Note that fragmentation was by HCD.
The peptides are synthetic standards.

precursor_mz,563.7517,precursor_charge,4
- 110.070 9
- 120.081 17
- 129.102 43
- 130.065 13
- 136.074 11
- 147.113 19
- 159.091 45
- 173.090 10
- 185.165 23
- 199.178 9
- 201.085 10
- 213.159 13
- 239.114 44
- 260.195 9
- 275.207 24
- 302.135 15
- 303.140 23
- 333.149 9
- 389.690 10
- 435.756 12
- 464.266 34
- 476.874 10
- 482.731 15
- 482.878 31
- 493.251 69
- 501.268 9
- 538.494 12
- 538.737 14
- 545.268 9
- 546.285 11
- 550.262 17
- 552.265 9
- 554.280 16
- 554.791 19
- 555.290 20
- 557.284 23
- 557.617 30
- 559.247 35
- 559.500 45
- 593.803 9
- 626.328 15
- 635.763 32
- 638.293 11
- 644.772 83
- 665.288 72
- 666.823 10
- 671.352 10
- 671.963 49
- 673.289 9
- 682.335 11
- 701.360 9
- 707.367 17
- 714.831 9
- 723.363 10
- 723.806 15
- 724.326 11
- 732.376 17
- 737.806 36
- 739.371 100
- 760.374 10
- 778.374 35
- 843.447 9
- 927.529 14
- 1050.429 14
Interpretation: THTGERPFSC[Carbamidomethyl]DWLDC[Carbamidomethyl]DKK, probability 99%
Modifications: carbamidomethylation on C10 and carbamidomethylation on C15; Molecular formula: C95H142N28O32S2; Calculated mass: 2250.9786 Da; Precursor mass error: -0.4 ppm; Share of listed intensity explained: 47%; Backbone bonds with an ion: 8 of 17; Order taken from the database: T1-H2, T3-R6, P7-D11, C15-D16
Assigned peaks:
- 110.070 9 [imm. H]
- 120.081 17 [imm. F]
- 129.102 43 [y1-H2O]
- 130.065 13 [n/a]
- 136.074 11 [n/a]
- 147.113 19 [y1]
- 159.091 45 [imm. W]
- 173.090 10 [n/a]
- 185.165 23 [n/a]
- 199.178 9 [n/a]
- 201.085 10 [n/a]
- 213.159 13 [n/a]
- 239.114 44 [b2]
- 260.195 9 [n/a]
- 275.207 24 [y2]
- 302.135 15 [n/a]
- 303.140 23 [n/a]
- 333.149 9 [y5²⁺]
- 389.690 10 [y6²⁺]
- 435.756 12 [n/a]
- 464.266 34 [n/a]
- 476.874 10 [n/a]
- 482.731 15 [y7²⁺]
- 482.878 31 [n/a]
- 493.251 69 [n/a]
- 501.268 9 [n/a]
- 538.494 12 [n/a]
- 538.737 14 [n/a]
- 545.268 9 [n/a]
- 546.285 11 [n/a]
- 550.262 17 [y4]
- 552.265 9 [n/a]
- 554.280 16 [n/a]
- 554.791 19 [n/a]
- 555.290 20 [n/a]
- 557.284 23 [n/a]
- 557.617 30 [n/a]
- 559.247 35 [precursor-H2O⁴⁺]
- 559.500 45 [precursor-NH3⁴⁺]
- 593.803 9 [n/a]
- 626.328 15 [n/a]
- 635.763 32 [b11-H2O²⁺]
- 638.293 11 [n/a]
- 644.772 83 [b11²⁺]
- 665.288 72 [y5]
- 666.823 10 [n/a]
- 671.352 10 [n/a]
- 671.963 49 [y16³⁺]
- 673.289 9 [n/a]
- 682.335 11 [b6]
- 701.360 9 [n/a]
- 707.367 17 [n/a]
- 714.831 9 [n/a]
- 723.363 10 [n/a]
- 723.806 15 [n/a]
- 724.326 11 [n/a]
- 732.376 17 [n/a]
- 737.806 36 [b12²⁺]
- 739.371 100 [n/a]
- 760.374 10 [y6-H2O]
- 778.374 35 [y6]
- 843.447 9 [n/a]
- 927.529 14 [n/a]
- 1050.429 14 [n/a]